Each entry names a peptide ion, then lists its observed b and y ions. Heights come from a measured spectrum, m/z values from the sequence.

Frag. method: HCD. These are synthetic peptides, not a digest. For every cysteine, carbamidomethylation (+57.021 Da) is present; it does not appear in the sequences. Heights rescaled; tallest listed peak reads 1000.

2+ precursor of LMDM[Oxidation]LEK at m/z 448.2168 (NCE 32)
147.113 170 <y1>;
245.132 100 <b2>;
276.155 230 <y2>;
360.159 50 <b3>;
389.239 220 <y3>;
391.675 30 <y6^2>;
507.194 90 <b4>;
536.275 210 <y4>;
651.302 1000 <y5>;
782.342 820 <y6>

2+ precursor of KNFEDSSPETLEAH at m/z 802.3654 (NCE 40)
156.077 1000 <y1>;
227.114 340 <y2>;
243.145 80 <b2>;
356.156 120 <y3>;
390.214 40 <b3>;
469.241 60 <y4>;
519.256 30 <b4>;
570.288 140 <y5>;
634.283 30 <b5>;
699.331 10 <y6>;
721.315 20 <b6>;
796.384 70 <y7>;
808.347 70 <b7>;
883.416 20 <y8>;
970.448 20 <y9>;
1034.443 20 <b9>;
1085.475 10 <y10>;
1135.490 20 <b10>

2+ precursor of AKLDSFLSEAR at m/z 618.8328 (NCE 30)
175.119 40 <y1>;
200.139 370 <b2>;
246.156 150 <y2>;
313.223 130 <b3>;
375.199 20 <y3>;
428.250 110 <b4>;
462.231 120 <y4>;
515.282 20 <b5>;
575.315 150 <y5>;
583.314 230 <y10^2>;
662.351 30 <b6>;
722.383 130 <y6>;
775.435 30 <b7>;
809.415 350 <y7>;
924.442 630 <y8>;
991.509 30 <b9>;
1037.526 1000 <y9>

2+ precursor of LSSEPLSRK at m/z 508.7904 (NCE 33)
147.113 50 <y1>;
201.123 180 <b2>;
288.155 20 <b3>;
300.695 230 <y5^2>;
303.214 20 <y2>;
390.246 60 <y3>;
408.732 60 <y7^2>;
417.198 20 <b4>;
452.248 140 <y8^2>;
503.330 60 <y4>;
600.383 1000 <y5>;
729.425 110 <y6>;
816.457 410 <y7>;
870.468 20 <b8>;
903.489 300 <y8>

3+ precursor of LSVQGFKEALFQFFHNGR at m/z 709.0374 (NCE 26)
201.123 333 <b2>;
483.242 667 <y4>;
630.311 667 <y5>;
777.379 1000 <y6>;
849.431 1000 <y14^2>;
905.438 667 <y7>;
913.460 667 <y15^2>

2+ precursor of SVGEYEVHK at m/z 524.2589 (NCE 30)
147.113 40 <y1>;
187.108 290 <b2>;
244.129 50 <b3>;
284.172 150 <y2>;
338.177 20 <y5^2>;
373.172 20 <b4>;
383.240 60 <y3>;
431.209 170 <y7^2>;
480.743 60 <y8^2>;
512.283 50 <y4>;
675.346 170 <y5>;
804.389 50 <y6>;
861.410 1000 <y7>;
901.405 10 <b8>

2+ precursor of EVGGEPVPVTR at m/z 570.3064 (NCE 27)
175.119 10 <y1>;
229.118 100 <b2>;
276.167 20 <y2>;
286.140 10 <b3>;
334.708 120 <y6^2>;
343.161 30 <b4>;
472.204 80 <b5>;
472.288 350 <y4>;
571.356 20 <y5>;
668.409 1000 <y6>;
797.452 40 <y7>;
854.473 50 <y8>;
911.495 380 <y9>

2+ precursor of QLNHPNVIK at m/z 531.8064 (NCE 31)
147.113 1000 <y1>;
242.150 118 <b2>;
260.197 353 <y2>;
354.214 59 <y6^2>;
411.235 88 <y7^2>;
570.361 912 <y5>;
707.420 88 <y6>;
803.416 412 <b7>;
821.463 323 <y7>;
916.500 118 <b8>

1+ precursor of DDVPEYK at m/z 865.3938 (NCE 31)
147.113 40 <y1>;
231.061 40 <b2>;
310.176 480 <y2>;
330.130 90 <b3>;
427.182 30 <b4>;
439.219 40 <y3>;
536.271 1000 <y4>;
556.225 30 <b5>;
635.340 230 <y5>;
750.367 30 <y6>